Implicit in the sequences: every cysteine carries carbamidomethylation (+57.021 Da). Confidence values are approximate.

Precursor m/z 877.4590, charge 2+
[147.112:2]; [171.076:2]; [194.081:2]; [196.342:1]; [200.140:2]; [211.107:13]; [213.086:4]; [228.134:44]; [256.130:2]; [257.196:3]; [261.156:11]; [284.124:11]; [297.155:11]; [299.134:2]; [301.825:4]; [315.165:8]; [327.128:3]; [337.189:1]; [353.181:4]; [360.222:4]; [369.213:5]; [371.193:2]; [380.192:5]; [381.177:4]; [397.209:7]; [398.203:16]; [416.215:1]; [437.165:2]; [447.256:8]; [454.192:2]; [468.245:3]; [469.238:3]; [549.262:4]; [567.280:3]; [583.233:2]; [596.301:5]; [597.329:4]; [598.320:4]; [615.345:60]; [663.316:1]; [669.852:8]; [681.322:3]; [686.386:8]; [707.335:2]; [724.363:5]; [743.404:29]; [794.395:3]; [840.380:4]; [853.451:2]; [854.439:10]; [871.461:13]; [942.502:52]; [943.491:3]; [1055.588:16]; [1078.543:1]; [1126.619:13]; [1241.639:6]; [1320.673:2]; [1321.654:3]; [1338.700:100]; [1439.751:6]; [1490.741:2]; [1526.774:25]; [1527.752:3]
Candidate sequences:
1. VQSTPDAIAQGAPASVNK (almost certain, 99%)
Molecular formula: C74H124N22O27 | Calculated mass: 1752.9006 Da | Share of listed intensity explained: 87% | Bonds covered: 15 of 17 | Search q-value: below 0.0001 | Protein: Peroxisomal ATPase PEX1 (SMACR_08047, A0A8S8ZSN9) | Protein positions: 52-69 | Species: Sordaria macrospora | Precursor neutral mass: 1752.903 Da
Peaks accounted for: 1338.700: y14 | 615.345: y6 | 942.502: y10 | 228.134: b2 | 743.404: y8 | 1526.774: y16 | 398.203: b4-H2O | 1055.588: y11 | 1126.619: y12 | 211.107: b2-NH3 | 871.461: y9 | 297.155: b3-H2O | 261.156: y2 | 284.124: internal-PDA | 854.439: y9-NH3 | 315.165: b3 | 447.256: y4 | 669.852: y14^2 | 686.386: y7 | 397.209: internal-PDAI | 1241.639: y13 | 1439.751: y15 | 596.301: internal-PDAIAQ | 598.320: y6-NH3 | 360.222: y3 | 213.086: internal-PD | 597.329: y6-H2O | 469.238: internal-PASVN | 681.322: b7-H2O | 794.395: b8-H2O | 468.245: internal-PDAIA | 853.451: y9-H2O | 147.112: y1 | 371.193: internal-DAIA | 200.140: a2 | 256.130: internal-PAS | 416.215: b4

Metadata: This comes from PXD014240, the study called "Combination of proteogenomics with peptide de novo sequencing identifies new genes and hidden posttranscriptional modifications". The sample was taken from Sordaria macrospora. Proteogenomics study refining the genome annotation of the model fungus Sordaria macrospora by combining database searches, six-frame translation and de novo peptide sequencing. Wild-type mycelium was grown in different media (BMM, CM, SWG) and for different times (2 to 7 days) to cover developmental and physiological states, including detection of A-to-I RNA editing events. Sample details: strain: R19027 (wild type); genotype: wild type; genome: PRJNA391581; material: mycelium; time: 7 days; medium: BMM liquid medium; method: trypsin digestion, pH 8. The proteins underwent trypsin digestion.